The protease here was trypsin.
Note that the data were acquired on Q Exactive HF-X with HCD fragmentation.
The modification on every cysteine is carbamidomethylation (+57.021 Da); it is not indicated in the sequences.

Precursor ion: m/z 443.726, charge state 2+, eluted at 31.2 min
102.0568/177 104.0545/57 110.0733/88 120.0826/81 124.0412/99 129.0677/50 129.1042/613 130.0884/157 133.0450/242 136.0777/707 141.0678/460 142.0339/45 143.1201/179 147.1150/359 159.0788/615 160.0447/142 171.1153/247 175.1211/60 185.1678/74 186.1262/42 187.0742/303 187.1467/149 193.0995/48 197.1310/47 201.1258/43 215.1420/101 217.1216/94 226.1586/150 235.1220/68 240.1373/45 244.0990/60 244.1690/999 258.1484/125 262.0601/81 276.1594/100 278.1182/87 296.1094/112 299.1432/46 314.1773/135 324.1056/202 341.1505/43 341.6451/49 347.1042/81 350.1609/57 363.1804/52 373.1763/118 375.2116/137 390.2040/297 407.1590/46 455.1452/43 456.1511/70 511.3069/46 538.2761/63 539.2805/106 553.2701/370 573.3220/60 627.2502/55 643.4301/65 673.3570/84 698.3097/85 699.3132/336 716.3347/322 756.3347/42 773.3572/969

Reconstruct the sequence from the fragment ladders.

Taking the precursor at m/z 443.726 with its charge of 2+, we get a neutral mass of 885.437 Da.

We read the y series from the C-terminus, starting from water plus a proton (19.018):
y1 147.1150: +128.0972 = K
y2 276.1594: +129.0444 = E
y3 390.2040: +114.0446 = N
y4 553.2701: +163.0661 = Y
y5 716.3347: +163.0646 = Y
y6 773.3572: +57.0225 = G
Intact peptide (MH+) less the final y ion: 113.09 = L/I

The peptide comes out as LGYYNEK, calculated mass 885.423 Da. Note that the steps do not separate L from I.

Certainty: 0.99
Peak annotations:
mz,ion
102.06,E immonium
129.10,y1-H2O
130.09,y1-NH3
136.08,Y immonium
143.12,a2
147.12,y1
171.12,b2
258.15,y2-H2O
276.16,y2
350.16,y5-NH3++
373.18,y3-NH3
390.20,y3
407.16,int YNE
553.27,y4
699.31,y5-NH3
716.33,y5
756.33,y6-NH3
773.36,y6